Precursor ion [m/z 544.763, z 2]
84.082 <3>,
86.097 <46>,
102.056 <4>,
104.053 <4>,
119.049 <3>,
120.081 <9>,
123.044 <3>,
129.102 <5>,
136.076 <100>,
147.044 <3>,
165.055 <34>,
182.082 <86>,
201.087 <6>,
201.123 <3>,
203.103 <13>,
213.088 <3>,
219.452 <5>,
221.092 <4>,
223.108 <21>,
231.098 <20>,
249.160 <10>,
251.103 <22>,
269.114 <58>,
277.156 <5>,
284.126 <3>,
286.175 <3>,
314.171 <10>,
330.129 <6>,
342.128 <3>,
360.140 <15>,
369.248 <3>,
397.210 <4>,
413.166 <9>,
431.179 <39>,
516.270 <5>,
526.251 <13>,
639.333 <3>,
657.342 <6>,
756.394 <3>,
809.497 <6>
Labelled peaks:
m/z 86.097: immonium L/I
m/z 102.056: immonium E
m/z 136.076: immonium Y
m/z 182.082: y1
m/z 201.087: int(EA)
m/z 203.103: a2
m/z 213.088: b2-18
m/z 231.098: b2
m/z 249.160: int(IY-28)
m/z 251.103: y2-18
m/z 269.114: y2
m/z 277.156: int(IY)
m/z 314.171: int(EAI)
m/z 330.129: int(EEA)
m/z 342.128: b3-18
m/z 360.140: b3
m/z 413.166: b4-18
m/z 431.179: b4
m/z 526.251: b5-18
m/z 639.333: b6-18
m/z 657.342: b6
Best hit: TEEAIIYSY (0.99)
PTMs: none
Bond coverage: 6 of 8
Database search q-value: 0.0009
Protein's organism: Homo sapiens
Precursor neutral mass: 1087.511 Da

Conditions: Sample species: Homo sapiens. Experimental condition: extract: MHC class I immunoprecipitated peptides. The experiment did not involve protease digestion of the sample. Recorded on orbitrap.